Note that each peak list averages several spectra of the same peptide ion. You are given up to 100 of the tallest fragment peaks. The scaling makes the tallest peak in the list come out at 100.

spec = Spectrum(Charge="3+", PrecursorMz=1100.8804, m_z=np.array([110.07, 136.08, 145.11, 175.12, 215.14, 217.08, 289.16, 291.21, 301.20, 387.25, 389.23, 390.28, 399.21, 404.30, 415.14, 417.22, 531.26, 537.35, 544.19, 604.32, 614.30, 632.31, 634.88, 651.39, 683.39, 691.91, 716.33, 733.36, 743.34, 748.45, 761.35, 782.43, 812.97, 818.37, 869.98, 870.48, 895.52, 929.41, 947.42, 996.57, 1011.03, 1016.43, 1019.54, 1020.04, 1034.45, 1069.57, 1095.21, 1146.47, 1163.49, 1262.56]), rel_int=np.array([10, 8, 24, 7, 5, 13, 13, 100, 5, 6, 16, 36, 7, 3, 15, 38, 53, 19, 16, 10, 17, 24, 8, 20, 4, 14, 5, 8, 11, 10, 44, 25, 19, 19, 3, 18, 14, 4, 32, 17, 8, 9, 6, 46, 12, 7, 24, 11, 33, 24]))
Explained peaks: 291.21 y1, 390.28 y2, 537.35 y3, 651.39 y4, 782.43 y5, 895.52 y6, 996.57 y7, 634.88 y8++, 691.91 y9++, 748.45 y10++, 812.97 y11++, 870.48 y12++, 1020.04 y15++, 1069.57 y16++, 289.16 b2, 417.22 b3, 531.26 b4, 632.31 b5, 761.35 b6, 818.37 b7, 947.42 b8, 1034.45 b9, 1163.49 b10, 1262.56 b11, 683.39 y9-NH3++, 1011.03 y15-H2O++, 399.21 b3-H2O, 614.30 b5-H2O, 743.34 b6-H2O, 929.41 b8-H2O, 1016.43 b9-H2O, 1146.47 b10-NH3, 389.23 a3, 604.32 a5, 733.36 a6, 1095.21 precursor-NH3+++, 215.14 internal-TI, 217.08 internal-ES, 387.25 internal-NK[+144.1021], 415.14 internal-PSDD, 544.19 internal-PSDDE, 145.11 intact tag
Leading candidate: [+144.1021]-GSQNTEGESEVPSDDEINK[+144.1021]TIMNFVK[+144.1021]
P(correct): 99%
Modifications: an iTRAQ 4-plex tag on the N-terminus, an iTRAQ 4-plex tag on K19 and an iTRAQ 4-plex tag on K26
Formula: C131[13C]9H226N35[15N]3O51S
Theoretical neutral mass: 3299.6193 Da
Protein: High molecular weight rhoptry protein 2 (RhopH2, C0H571)
Residues: 130-155
Order not shown by the fragments: G1-S2, P12-D14

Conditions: This one is from Plasmodium falciparum. Tandem mass spectra were obtained by HCD.